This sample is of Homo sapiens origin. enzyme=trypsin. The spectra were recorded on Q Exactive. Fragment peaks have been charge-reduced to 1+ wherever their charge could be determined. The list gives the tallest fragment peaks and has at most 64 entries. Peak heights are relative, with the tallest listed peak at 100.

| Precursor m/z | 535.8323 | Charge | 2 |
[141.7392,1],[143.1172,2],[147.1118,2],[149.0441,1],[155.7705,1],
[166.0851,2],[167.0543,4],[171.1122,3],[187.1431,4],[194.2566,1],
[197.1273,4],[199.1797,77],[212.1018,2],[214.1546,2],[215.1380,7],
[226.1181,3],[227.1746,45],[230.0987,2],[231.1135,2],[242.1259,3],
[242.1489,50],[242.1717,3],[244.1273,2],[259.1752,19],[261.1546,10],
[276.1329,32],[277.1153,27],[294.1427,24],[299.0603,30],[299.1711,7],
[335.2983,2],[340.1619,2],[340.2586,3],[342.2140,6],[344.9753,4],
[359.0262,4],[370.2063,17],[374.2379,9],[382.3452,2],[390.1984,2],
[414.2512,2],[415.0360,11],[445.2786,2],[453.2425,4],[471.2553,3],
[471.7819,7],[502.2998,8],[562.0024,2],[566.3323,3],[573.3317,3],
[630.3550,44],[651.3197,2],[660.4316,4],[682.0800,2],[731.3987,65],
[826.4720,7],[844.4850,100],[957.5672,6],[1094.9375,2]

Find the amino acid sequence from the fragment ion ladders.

Precursor m/z 535.8323 at 2+ works out to 1069.650 Da neutral mass.

Starting from water plus a proton (19.018), the y series reads from the C-terminus:
y1 147.1118: +128.0940 = K
y2 261.1546: +114.0428 = N
y3 374.2379: +113.0833 = L/I
y4 445.2786: +71.0407 = A
y5 502.2998: +57.0212 = G
y6 573.3317: +71.0319 = A
y7 630.3550: +57.0233 = G
y8 731.3987: +101.0437 = T
y9 844.4850: +113.0863 = L/I
y10 957.5672: +113.0822 = L/I
How far from the last y ion to MH+? 113.09 = L/I

b ions read from the N-terminal end; the starting point is a proton (1.007):
b2 227.1746: +226.1673 = maybe L/I + L/I
b3 340.2586: +113.0840 = L/I

The matching sequence is LILTGAGALNK, which has a calculated mass of 1069.650 Da. The ladders do not distinguish L from I.

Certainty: 99%
Ion assignments:
* 844.4850 = y9
* 199.1797 = a2
* 731.3987 = y8
* 242.1489 = internal-GAL
* 227.1746 = b2
* 630.3550 = y7
* 261.1546 = y2
* 374.2379 = y3
* 502.2998 = y5
* 826.4720 = y9-18
* 215.1380 = internal-LT
* 299.1711 = internal-ALN
* 957.5672 = y10
* 187.1431 = internal-LT-28
* 197.1273 = internal-LT-18
* 573.3317 = y6
* 340.2586 = b3
* 147.1118 = y1
* 445.2786 = y4
* 244.1273 = y2-17